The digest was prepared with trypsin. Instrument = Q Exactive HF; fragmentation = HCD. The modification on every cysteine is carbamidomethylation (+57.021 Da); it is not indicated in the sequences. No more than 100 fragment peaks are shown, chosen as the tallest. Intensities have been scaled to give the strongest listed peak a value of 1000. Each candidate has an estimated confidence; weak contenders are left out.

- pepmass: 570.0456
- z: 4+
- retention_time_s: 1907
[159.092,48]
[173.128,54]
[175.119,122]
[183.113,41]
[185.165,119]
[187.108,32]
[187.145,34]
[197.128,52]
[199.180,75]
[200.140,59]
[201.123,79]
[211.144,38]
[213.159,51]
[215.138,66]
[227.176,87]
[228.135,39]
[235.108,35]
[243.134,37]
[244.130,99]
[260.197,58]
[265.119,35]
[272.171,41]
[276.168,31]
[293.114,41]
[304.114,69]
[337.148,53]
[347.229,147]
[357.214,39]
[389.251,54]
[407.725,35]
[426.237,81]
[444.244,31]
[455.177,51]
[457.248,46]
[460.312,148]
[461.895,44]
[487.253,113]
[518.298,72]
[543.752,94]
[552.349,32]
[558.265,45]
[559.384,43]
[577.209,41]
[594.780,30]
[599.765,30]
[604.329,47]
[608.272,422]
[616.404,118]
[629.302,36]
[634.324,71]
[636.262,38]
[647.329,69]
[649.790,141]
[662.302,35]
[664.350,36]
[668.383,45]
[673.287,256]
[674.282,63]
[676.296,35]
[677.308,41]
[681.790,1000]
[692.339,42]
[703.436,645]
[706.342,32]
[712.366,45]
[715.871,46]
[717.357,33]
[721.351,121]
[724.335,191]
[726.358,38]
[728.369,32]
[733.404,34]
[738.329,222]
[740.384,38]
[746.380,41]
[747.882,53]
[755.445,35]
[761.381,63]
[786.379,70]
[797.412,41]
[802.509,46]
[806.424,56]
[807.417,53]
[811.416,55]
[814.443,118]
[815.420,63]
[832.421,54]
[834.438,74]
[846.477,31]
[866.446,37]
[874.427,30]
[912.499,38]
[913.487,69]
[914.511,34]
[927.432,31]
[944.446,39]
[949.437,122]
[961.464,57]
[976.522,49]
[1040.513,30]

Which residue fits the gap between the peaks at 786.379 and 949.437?
It works out to 163.058, which fits tyrosine (Y) (residue mass 163.063).

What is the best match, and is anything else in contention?
TREGNDLYHEM[Oxidation]IVSGVISLK - 0.99

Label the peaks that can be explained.
260.197 is y(2)+, 347.229 is y(3)+, 460.312 is y(4)+, 559.384 is y(5)+, 616.404 is y(6)+, 703.436 is y(7)+, 802.509 is y(8)+, 558.265 is b(5)+, 673.287 is b(6)+, 337.148 is b(6)++, 786.379 is b(7)+, 949.437 is b(8)+, 543.752 is b(9)++, 608.272 is b(10)++, 681.790 is b(11)++, 738.329 is b(12)++, 599.765 is b(10)-NH3++, 173.128 is int. IS-CO, 183.113 is int. IS-H2O, 185.165 is int. IV-CO, 187.108 is int. VS, 201.123 is int. IS, 213.159 is int. IV, 244.130 is int. VSG, 357.214 is int. IVSG, 577.209 is int. YHEM[Oxidation]
Looks chimeric with: ELDDYIEANEELTR (3+), giving 175.119 is y(1)+, 243.134 is b(2)+, 276.168 is y(2)+, 389.251 is y(3)+, 761.381 is y(6)+, 832.421 is y(7)+, 961.464 is y(8)+